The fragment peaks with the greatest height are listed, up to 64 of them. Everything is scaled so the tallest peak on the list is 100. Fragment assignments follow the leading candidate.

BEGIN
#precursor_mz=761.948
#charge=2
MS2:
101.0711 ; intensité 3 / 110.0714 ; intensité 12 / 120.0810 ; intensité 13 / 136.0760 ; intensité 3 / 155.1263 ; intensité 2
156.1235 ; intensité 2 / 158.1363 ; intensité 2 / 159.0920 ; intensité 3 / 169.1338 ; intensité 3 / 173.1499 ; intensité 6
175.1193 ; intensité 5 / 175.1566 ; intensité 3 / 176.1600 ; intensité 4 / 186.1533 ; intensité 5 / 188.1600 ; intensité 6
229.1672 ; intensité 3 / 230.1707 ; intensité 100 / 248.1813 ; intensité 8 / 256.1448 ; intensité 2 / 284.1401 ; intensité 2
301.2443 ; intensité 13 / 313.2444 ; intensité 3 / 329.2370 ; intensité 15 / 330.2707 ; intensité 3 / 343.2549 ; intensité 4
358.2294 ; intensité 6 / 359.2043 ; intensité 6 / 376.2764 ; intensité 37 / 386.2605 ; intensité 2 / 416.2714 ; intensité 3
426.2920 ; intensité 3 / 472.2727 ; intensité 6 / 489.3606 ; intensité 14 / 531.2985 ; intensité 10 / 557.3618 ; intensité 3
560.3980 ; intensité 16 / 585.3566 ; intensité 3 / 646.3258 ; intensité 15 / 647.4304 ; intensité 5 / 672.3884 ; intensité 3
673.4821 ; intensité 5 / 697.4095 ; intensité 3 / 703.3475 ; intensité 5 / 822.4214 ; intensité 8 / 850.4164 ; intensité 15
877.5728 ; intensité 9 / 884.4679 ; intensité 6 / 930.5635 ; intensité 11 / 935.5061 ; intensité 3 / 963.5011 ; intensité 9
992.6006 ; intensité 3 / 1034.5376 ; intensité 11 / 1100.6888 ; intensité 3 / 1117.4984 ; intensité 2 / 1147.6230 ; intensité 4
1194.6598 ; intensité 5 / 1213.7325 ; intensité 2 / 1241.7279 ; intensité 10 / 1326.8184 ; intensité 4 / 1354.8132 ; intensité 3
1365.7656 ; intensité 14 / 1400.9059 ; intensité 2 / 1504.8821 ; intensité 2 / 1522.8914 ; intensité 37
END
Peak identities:
m/z 120.0810: imm. F
m/z 230.1707: whole tag
m/z 301.2443: a1
m/z 329.2370: b1
m/z 376.2764: y1
m/z 416.2714: b2
m/z 489.3606: y2
m/z 531.2985: b3
m/z 560.3980: y3
m/z 646.3258: b4
m/z 673.4821: y4
m/z 703.3475: b5
m/z 822.4214: a6
m/z 850.4164: b6
m/z 877.5728: y6
m/z 935.5061: a7
m/z 963.5011: b7
m/z 992.6006: y7
m/z 1034.5376: b8
m/z 1147.6230: b9
m/z 1194.6598: y9
m/z 1522.8914: p
Plausible peptides:
  (+229.16)-VSDDGFIAIK(+229.16) (high, 99%)
Modified residues: a TMT 6/10/11-plex tag on the N-terminus and a TMT 6/10/11-plex tag on K10 | Chemical formula: C64[13C]8H117N13[15N]2O20 | Matched intensity: 66% | Protein match: Proline dehydrogenase 1, mitochondrial (PRODH, O43272) | Protein positions: 225-234 | Precursor neutral mass: 1521.881 Da

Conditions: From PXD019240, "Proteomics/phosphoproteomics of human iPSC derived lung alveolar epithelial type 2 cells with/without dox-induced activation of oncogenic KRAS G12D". Species: Homo sapiens. Protease used: trypsin. Instrument = Q Exactive HF-X. Note that fragments of known charge are reported as if singly charged.